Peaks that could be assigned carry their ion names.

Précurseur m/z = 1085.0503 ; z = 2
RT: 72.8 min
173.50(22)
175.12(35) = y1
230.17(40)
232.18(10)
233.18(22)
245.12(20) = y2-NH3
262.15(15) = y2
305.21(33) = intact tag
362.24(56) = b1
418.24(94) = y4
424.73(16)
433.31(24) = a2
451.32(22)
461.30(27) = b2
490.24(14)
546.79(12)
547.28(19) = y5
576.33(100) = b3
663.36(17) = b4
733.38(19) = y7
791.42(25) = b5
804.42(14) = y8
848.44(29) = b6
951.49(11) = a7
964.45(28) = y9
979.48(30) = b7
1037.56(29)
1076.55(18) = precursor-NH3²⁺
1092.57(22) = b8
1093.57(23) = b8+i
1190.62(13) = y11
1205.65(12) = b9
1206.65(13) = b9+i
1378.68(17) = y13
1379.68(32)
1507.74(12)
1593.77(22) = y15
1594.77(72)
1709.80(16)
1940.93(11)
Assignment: [+304.2071]-GVDSQGMLLC[+57.0215]ASVEGVSR (confidence 0.99)
Mods: a TMTpro tag on the N-terminus and carbamidomethylation on C10 | Molecular formula: C83[13C]7H154N24[15N]2O31S2 | Calculated monoisotopic mass: 2168.0890 Da | Mass error: -1.4 ppm | Explained intensity: 69% | Bonds covered: 15 of 17 | Protein: Tyrosine--tRNA ligase, cytoplasmic (Yars1, Q4KM49) | Location: 433-450 | Species: Rattus norvegicus

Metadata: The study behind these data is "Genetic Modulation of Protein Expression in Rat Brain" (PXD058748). Origin (species): Rattus norvegicus. Sample conditions: material: whole brain. Digestion protease: trypsin. Recorded with HCD fragmentation (instrument: Orbitrap Fusion).